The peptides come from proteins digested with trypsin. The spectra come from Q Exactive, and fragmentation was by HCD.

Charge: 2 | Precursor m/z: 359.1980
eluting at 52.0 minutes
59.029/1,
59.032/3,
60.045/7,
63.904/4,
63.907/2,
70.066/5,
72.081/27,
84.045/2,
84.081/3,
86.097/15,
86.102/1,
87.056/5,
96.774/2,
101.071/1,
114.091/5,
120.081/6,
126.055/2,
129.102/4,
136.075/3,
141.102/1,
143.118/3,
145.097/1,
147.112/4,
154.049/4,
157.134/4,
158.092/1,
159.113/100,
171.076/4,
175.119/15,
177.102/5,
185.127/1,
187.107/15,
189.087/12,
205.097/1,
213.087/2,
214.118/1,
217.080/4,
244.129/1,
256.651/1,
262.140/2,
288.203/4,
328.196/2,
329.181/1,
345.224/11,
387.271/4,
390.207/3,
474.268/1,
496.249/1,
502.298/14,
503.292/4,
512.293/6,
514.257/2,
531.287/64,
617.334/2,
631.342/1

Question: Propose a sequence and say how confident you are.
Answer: SVGEGIR
Estimated confidence: 99%
Other contenders: none

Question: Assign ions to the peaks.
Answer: 60.045 -> a1, 72.081 -> immonium V, 84.045 -> immonium E-H2O, 86.097 -> immonium L/I, 158.092 -> y1-NH3, 159.113 -> a2, 175.119 -> y1, 187.107 -> b2, 244.129 -> b3, 288.203 -> y2, 328.196 -> y3-NH3, 345.224 -> y3, 474.268 -> y4, 514.257 -> y5-NH3, 531.287 -> y5